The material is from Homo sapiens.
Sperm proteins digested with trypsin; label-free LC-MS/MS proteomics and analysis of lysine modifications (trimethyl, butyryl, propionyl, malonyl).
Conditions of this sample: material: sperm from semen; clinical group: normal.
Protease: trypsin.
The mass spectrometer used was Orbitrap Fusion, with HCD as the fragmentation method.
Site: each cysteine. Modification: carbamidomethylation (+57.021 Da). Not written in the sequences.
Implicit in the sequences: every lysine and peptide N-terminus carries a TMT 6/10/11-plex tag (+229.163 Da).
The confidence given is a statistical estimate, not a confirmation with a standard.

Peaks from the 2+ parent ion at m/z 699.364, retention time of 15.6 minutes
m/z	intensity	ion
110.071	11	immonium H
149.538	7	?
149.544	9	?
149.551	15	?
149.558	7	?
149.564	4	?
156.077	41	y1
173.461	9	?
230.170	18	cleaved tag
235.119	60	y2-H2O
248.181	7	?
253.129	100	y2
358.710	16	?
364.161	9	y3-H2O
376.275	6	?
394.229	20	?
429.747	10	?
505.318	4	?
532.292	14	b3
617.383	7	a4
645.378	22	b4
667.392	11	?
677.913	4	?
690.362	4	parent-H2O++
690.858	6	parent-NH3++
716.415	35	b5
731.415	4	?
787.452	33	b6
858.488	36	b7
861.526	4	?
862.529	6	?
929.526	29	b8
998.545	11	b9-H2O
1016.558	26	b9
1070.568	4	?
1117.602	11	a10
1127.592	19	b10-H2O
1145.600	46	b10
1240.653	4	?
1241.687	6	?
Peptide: STNIAAAASEPH (99%)
Share of listed intensity explained: 77%
Bond coverage: 9 of 11
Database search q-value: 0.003
Protein: 5'-deoxynucleotidase HDDC2 (HDDC2, Q7Z4H3)
Residues: 192-203
Observed mass: 1396.713 Da
Order not fixed by the main ion series: S1-N3